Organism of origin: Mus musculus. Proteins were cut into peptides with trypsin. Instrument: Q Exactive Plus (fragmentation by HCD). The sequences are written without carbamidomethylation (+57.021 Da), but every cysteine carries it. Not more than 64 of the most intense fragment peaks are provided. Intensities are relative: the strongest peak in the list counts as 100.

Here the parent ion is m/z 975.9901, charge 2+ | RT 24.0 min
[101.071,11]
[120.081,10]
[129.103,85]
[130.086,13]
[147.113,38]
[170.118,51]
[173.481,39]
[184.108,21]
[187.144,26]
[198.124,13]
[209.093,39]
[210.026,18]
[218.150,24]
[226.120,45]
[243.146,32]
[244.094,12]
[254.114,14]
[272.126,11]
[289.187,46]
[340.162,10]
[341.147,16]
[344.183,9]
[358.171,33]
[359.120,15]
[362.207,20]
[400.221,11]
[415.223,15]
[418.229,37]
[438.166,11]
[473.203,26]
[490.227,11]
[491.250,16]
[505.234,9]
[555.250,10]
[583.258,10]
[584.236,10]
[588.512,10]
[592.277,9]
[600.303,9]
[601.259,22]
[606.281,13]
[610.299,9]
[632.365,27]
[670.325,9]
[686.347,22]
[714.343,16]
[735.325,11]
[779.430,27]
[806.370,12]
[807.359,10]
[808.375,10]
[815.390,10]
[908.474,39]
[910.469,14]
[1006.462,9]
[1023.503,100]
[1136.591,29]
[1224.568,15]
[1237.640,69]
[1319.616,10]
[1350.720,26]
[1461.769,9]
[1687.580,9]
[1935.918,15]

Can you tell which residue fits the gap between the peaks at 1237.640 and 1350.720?
Observed 113.080, residue mass 113.084, matched to leucine or isoleucine (L/I).

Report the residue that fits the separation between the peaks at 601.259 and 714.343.
Observed 113.084, residue mass 113.084, matched to leucine or isoleucine (L/I).

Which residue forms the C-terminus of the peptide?
K = lysine.

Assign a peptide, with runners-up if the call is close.
1) NKDDQITLDEFK[+86.0368]EAAK: 0.90

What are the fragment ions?
- y1, 147.11
- y2, 218.15
- y3, 289.19
- y4, 418.23
- y5, 632.37
- y6, 779.43
- y7, 908.47
- y8, 1023.50
- y9, 1136.59
- y10, 1237.64
- y11, 1350.72
- b2, 243.15
- b3, 358.17
- b4, 473.20
- b5, 601.26
- b6, 714.34
- b7, 815.39
- b11, 1319.62
- y1-H2O, 129.10
- y1-NH3, 130.09
- y4-H2O, 400.22
- y8-NH3, 1006.46
- y12-NH3, 1461.77
- b2-NH3, 226.12
- b3-H2O, 340.16
- b3-NH3, 341.15
- b5-H2O, 583.26
- b5-NH3, 584.24
- b8-H2O, 910.47
- a6, 686.35
- internal DQ, 244.09
- internal EAA-H2O, 254.11
- internal EAA, 272.13
- internal K[+86.0368]E, 344.18
- internal DDQ, 359.12
- internal FK[+86.0368], 362.21
- internal K[+86.0368]EA, 415.22
- internal EFK[+86.0368], 491.25
- internal LDEF, 505.23
- internal DEFK[+86.0368], 606.28
- immonium Q, 101.07
- immonium F, 120.08